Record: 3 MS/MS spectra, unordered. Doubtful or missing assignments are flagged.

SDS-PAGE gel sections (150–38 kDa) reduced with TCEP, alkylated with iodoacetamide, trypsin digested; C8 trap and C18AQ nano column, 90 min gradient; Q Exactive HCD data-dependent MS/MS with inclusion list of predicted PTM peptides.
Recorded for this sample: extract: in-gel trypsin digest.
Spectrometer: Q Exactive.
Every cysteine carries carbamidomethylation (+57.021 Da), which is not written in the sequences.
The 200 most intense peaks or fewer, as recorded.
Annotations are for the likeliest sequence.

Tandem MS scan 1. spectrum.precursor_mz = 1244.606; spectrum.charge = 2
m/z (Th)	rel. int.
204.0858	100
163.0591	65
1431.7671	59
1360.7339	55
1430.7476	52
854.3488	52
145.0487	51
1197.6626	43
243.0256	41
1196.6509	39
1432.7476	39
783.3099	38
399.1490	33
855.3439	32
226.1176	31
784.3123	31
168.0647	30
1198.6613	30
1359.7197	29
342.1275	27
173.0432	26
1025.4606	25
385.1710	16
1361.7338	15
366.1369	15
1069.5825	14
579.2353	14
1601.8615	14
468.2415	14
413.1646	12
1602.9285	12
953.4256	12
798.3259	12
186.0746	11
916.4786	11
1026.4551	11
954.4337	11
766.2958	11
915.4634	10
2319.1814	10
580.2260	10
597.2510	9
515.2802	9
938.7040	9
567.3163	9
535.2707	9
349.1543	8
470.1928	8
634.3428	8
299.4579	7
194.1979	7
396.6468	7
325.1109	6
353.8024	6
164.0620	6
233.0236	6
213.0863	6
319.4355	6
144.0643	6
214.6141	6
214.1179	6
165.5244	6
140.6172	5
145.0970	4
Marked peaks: nothing assigned
Top hit: no peptide assigned
Precursor neutral mass: 2487.197 Da

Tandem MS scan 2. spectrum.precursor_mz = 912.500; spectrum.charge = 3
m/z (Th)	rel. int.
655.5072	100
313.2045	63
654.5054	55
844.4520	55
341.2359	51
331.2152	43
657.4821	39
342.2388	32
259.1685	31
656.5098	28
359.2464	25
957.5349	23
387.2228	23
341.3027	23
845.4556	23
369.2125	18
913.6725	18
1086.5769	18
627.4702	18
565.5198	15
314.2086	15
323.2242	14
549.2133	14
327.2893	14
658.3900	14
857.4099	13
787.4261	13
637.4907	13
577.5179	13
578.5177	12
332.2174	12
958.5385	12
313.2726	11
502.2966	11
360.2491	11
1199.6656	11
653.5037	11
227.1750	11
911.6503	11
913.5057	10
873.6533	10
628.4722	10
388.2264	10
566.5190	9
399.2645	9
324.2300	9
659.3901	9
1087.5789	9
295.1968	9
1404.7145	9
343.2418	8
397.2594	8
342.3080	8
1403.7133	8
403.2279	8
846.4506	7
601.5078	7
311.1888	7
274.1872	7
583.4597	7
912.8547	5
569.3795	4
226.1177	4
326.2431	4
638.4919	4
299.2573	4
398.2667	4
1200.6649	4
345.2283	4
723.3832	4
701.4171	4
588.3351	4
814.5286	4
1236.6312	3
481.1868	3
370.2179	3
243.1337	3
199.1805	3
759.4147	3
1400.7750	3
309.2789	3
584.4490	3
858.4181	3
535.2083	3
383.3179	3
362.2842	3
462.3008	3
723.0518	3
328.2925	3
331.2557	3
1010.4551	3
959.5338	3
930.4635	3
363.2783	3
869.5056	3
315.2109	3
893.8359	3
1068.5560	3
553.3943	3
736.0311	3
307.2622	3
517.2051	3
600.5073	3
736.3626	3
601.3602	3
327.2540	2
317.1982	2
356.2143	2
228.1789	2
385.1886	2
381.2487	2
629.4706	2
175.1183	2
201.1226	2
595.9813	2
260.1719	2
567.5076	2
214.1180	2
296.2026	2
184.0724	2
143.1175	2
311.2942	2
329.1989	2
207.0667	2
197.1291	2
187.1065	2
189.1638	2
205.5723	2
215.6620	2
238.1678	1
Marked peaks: nothing assigned
Top hit: unidentified
Precursor neutral mass: 2734.478 Da

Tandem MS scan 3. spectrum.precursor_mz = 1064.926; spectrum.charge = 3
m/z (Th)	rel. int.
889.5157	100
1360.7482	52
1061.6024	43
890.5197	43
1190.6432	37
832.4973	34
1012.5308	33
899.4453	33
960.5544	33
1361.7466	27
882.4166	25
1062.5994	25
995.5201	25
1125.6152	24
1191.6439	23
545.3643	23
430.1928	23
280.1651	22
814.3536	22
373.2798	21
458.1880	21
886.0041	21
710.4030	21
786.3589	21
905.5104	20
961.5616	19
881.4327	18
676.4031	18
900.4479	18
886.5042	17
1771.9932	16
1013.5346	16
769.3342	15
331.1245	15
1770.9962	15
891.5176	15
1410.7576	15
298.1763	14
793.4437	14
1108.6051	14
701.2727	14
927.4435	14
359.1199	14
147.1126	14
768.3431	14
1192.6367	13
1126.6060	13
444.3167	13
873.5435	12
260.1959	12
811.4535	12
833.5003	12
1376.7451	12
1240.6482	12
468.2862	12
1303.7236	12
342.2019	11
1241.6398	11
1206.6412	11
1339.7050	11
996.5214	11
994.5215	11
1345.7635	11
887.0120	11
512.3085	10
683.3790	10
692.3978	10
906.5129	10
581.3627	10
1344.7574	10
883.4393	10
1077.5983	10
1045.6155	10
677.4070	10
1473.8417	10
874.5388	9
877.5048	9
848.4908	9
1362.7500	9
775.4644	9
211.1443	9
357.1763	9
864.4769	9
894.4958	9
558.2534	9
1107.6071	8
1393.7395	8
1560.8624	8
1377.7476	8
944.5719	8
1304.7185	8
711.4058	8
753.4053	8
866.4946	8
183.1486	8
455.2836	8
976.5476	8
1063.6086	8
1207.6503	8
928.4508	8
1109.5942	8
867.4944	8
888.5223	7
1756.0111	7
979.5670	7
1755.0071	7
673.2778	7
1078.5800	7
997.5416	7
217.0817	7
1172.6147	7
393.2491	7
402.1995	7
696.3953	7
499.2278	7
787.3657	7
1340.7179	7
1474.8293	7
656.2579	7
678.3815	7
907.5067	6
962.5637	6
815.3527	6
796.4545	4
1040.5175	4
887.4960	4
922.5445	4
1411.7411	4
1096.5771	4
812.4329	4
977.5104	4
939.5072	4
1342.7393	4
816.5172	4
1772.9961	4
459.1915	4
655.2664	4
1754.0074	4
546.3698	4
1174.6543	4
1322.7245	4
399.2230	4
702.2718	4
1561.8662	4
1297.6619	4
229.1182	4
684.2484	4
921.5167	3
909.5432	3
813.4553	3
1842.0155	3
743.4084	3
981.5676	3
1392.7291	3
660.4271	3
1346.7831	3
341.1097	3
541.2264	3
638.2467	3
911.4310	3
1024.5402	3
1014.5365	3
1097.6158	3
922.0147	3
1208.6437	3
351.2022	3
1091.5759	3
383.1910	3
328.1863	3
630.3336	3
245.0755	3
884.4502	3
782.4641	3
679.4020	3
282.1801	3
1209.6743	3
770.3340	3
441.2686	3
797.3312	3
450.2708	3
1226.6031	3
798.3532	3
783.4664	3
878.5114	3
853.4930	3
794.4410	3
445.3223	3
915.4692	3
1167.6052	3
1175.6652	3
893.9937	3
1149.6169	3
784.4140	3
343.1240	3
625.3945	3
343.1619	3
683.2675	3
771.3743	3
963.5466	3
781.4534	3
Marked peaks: nothing assigned
Top hit: not identified
Precursor neutral mass: 3191.756 Da